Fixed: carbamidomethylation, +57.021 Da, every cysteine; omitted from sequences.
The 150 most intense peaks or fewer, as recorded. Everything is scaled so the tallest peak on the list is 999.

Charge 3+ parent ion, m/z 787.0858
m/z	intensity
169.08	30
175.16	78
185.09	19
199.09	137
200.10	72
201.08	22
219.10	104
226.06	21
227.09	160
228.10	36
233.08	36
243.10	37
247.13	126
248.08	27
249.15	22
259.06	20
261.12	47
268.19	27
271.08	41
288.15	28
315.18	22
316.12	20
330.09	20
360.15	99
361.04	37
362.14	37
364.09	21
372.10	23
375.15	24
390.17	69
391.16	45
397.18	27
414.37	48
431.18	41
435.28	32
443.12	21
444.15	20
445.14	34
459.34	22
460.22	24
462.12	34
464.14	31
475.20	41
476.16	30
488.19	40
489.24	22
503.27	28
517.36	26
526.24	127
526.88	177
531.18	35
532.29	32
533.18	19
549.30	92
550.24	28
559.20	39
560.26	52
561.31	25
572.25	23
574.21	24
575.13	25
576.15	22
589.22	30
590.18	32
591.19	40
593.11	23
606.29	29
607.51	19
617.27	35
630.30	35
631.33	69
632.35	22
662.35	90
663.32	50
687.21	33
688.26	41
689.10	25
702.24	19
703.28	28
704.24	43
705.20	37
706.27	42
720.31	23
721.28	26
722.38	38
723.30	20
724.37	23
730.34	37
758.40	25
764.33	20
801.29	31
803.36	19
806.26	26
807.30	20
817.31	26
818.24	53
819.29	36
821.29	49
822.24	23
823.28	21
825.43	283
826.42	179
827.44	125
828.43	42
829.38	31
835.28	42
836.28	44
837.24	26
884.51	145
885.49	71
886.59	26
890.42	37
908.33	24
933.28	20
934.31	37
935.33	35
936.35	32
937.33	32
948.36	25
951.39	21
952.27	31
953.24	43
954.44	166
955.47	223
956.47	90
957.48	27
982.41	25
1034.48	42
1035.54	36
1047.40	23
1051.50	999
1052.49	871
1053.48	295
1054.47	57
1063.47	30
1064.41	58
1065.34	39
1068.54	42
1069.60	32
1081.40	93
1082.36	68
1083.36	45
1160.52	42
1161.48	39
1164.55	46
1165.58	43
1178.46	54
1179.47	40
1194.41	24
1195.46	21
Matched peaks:
- y2, 268.19
- b4, 271.08
- y3, 431.18
- b6, 531.18
- y4, 560.26
- y4 13C, 561.31
- b7, 630.30
- y5, 631.33
- y5 13C, 632.35
- b8, 758.40
- y7, 827.44
- y7 13C, 828.43
- y8, 884.51
- y8 13C, 885.49
- y9, 955.47
- y9 13C, 956.47
- y10-NH3, 1051.50
- y10, 1068.54
- y10 13C, 1069.60
- b12, 1178.46
- b12 13C, 1179.47
Candidate: AGAAPYVQAFDSLLAGPVAEYLK(+8) 0.99
Mods: a heavy SILAC label on K23
Calculated monoisotopic mass: 2358.2351 Da
Precursor error: +0.2 ppm
Intensity explained: 25%
Bond coverage: 13 of 22

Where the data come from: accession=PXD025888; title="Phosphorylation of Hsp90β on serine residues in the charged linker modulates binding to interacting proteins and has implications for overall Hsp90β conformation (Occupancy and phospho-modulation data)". The sample was taken from Homo sapiens. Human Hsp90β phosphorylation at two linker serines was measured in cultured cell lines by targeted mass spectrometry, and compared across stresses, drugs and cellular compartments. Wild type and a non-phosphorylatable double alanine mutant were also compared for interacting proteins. Recorded on Orbitrap Fusion. Fragment tolerance: 0.5 m/z.